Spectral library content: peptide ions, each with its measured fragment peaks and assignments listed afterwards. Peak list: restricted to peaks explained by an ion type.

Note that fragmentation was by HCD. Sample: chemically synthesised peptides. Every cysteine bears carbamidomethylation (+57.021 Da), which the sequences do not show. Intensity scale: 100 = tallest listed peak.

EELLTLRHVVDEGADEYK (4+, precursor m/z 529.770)
[
737.389(100) <b13-H2O 2+>
554.246(79) <y4>
525.272(47) <precursor-H2O 4+>
525.522(42) <precursor-H2O 4+ 13C>
644.356(42) <b11-H2O 2+>
708.877(36) <b12-H2O 2+>
619.995(25) <y16 3+>
772.909(18) <b14-H2O 2+>
682.300(17) <y6>
625.273(16) <y5>
582.299(15) <y15 3+>
310.176(15) <y2>
439.217(15) <y3>
537.308(14) <b9-H2O 2+>
277.625(13) <y4 2+>
544.603(12) <y14 3+>
313.144(12) <y5 2+>
245.076(11) <int DE>
129.102(10) <y1-H2O>
147.113(9) <y1>
136.076(9) <imm Y>
926.372(8) <y8>
231.097(8) <a2>
]
Estimated probability: 0.99

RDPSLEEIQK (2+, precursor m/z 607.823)
[
827.390(100) <b7>
698.347(38) <b6>
258.145(32) <y2-NH3>
272.135(31) <b2>
799.395(26) <a7>
129.102(23) <y1-H2O>
912.479(19) <a8>
257.161(19) <y2-H2O>
940.475(19) <b8>
569.304(18) <b5>
147.113(16) <y1>
130.087(13) <y1-NH3>
275.172(9) <y2>
1040.539(9) <a9>
1068.531(8) <b9>
810.365(7) <b7-NH3>
670.352(7) <a6>
456.221(7) <b4>
599.310(7) <precursor-NH3 2+>
541.310(6) <a5>
255.109(5) <b2-NH3>
259.093(5) <int EE>
388.256(5) <y3>
242.150(4) <int IQ>
681.319(4) <b6-NH3>
349.677(4) <b6 2+>
556.262(3) <int PSLEE>
943.512(3) <y8>
213.087(3) <int DP>
517.300(3) <y4>
438.210(3) <b4-H2O>
241.082(2) <int EE-H2O>
809.381(2) <b7-H2O>
225.123(2) <int LE-H2O>
414.199(2) <b7 2+>
243.132(2) <int LE>
427.218(2) <int PSLE>
372.178(2) <int LEE>
215.139(2) <int LE-CO>
923.455(2) <b8-NH3>
552.283(1) <b5-NH3>
276.148(1) <b5-H2O 2+>
646.338(1) <y5>
]
Estimated probability: 0.99

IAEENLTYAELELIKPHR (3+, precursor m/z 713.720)
[
978.015(100) <y16 2+>
735.409(89) <y12 2+>
1013.533(63) <y17 2+>
185.128(52) <b2>
913.494(48) <y15 2+>
848.973(46) <y14 2+>
684.885(35) <y11 2+>
157.134(30) <a2>
791.951(26) <y13 2+>
603.355(17) <y10 2+>
314.171(16) <b3>
409.231(16) <y3>
707.719(11) <precursor-H2O 3+>
969.509(11) <y16-NH3 2+>
443.213(9) <b4>
540.229(9) <b5-NH3>
537.325(8) <y4>
670.340(8) <b6>
557.257(8) <b5>
969.012(8) <y16-H2O 2+>
676.360(7) <y17 3+ 13C>
201.087(7) <int AE>
652.346(7) <y16 3+>
259.092(5) <int EE>
355.125(5) <int EEN-H2O>
904.490(5) <y15-H2O 2+>
175.119(5) <y1>
567.834(4) <y9 2+>
676.028(4) <y17 3+>
653.307(4) <b6-NH3>
330.129(4) <int AEE>
1004.533(4) <y17-H2O 2+>
136.076(3) <imm Y>
892.539(3) <y7>
227.175(3) <int LI>
373.136(3) <int EEN>
650.410(3) <y5>
]
Estimated probability: 0.99

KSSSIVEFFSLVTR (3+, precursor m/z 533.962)
[
120.081(100) <imm F>
575.351(71) <y5>
722.419(33) <y6>
375.235(30) <y3>
488.319(23) <y4>
731.393(21) <b7>
503.281(20) <b5>
175.119(16) <y1>
869.488(14) <y7>
602.350(13) <b6>
276.166(11) <y2>
173.128(10) <int SI-CO>
201.123(10) <int SI>
259.139(10) <y2-NH3>
878.463(9) <b8>
485.272(7) <b5-H2O>
998.528(7) <y8>
475.287(6) <a5>
704.407(6) <y6-H2O>
267.148(6) <int FF-CO>
584.339(4) <b6-H2O>
358.210(4) <y3-NH3>
713.379(4) <b13 2+>
574.356(4) <a6>
229.118(4) <int VE>
557.340(4) <y5-H2O>
851.476(3) <y7-H2O>
207.112(3) <int FS-CO>
249.123(3) <int EF-CO>
703.394(3) <a7>
185.165(3) <int IV-CO>
158.092(3) <y1-NH3>
216.134(3) <b2>
980.518(3) <y8-H2O>
860.448(3) <b8-H2O>
330.181(2) <int FSL-H2O>
235.108(2) <int FS>
300.192(2) <int SIV>
213.160(2) <int IV>
850.464(2) <a8>
390.198(2) <b4>
375.189(2) <int SSSI>
364.166(2) <int FFS-H2O>
372.185(2) <b4-H2O>
376.187(2) <int VEF>
277.118(2) <int EF>
282.181(2) <int SIV-H2O>
102.055(2) <imm E>
348.193(2) <int FSL>
387.224(2) <int SSIV>
295.144(2) <int FF>
382.176(1) <int FFS>
]
Estimated probability: 0.99